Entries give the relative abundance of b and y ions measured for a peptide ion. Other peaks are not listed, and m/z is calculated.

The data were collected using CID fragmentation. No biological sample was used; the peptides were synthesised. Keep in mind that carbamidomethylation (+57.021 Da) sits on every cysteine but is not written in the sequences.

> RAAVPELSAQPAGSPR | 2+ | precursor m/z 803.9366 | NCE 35
272.172 8 y2
299.183 6 b3
359.204 2 y3
392.209 1 y8^2
398.251 20 b4
412.735 2 b8^2
416.225 4 y4
448.253 1 b9^2
487.262 1 y5
495.304 3 b5
512.283 3 b10^2
560.809 1 b11^2
584.315 28 y6
596.328 17 b12^2
605.315 6 y12^2
624.346 60 b6
654.849 2 y13^2
668.354 1 b14^2
690.367 1 y14^2
712.374 8 y7
725.886 1 y15^2
737.430 14 b7
783.411 23 y8
824.462 8 b8
870.443 18 y9
895.500 13 b9
983.527 74 y10
1023.558 87 b10
1112.569 5 y11
1120.611 2 b11
1191.648 21 b12
1209.622 100 y12
1248.670 14 b13
1308.691 14 y13
1335.702 30 b14
1379.728 18 y14
1432.754 8 b15
1450.765 40 y15

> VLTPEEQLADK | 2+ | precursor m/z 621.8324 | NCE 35
213.160 15 b2
262.140 2 y2
314.207 28 b3
446.261 2 y4
465.232 21 y8^2
515.756 57 y9^2
832.405 2 y7
929.457 100 y8
981.525 2 b9
1030.505 51 y9
1096.552 2 b10

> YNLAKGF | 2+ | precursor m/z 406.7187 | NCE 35
166.086 5 y1
223.108 7 y2
278.114 77 b2
324.179 2 b6^2
325.187 1 y6^2
351.203 12 y3
391.198 22 b3
422.240 49 y4
462.235 4 b4
535.324 100 y5
590.330 2 b5
647.351 2 b6
649.367 14 y6

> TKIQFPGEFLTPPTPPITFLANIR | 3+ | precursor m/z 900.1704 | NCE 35
571.340 16 y10^2
586.367 1 y5
618.361 4 b5
631.843 3 b11^2
670.390 1 y12^2
680.369 2 b12^2
715.414 2 b6
718.917 100 y13^2
728.895 3 b13^2
769.440 9 y14^2
779.419 3 b14^2
825.983 2 y15^2
827.946 3 b15^2
834.483 7 y7
876.472 4 b16^2
947.567 1 y8
964.038 1 y17^2
1041.075 1 y19^2
1044.620 3 y9
1048.546 2 b9
1057.072 2 b19^2
1113.614 3 b20^2
1114.609 2 y20^2
1141.673 6 y10
1161.630 5 b10
1178.639 3 y21^2
1242.720 2 y11
1262.678 26 b11
1339.773 3 y12
1436.826 3 y13
1557.831 3 b14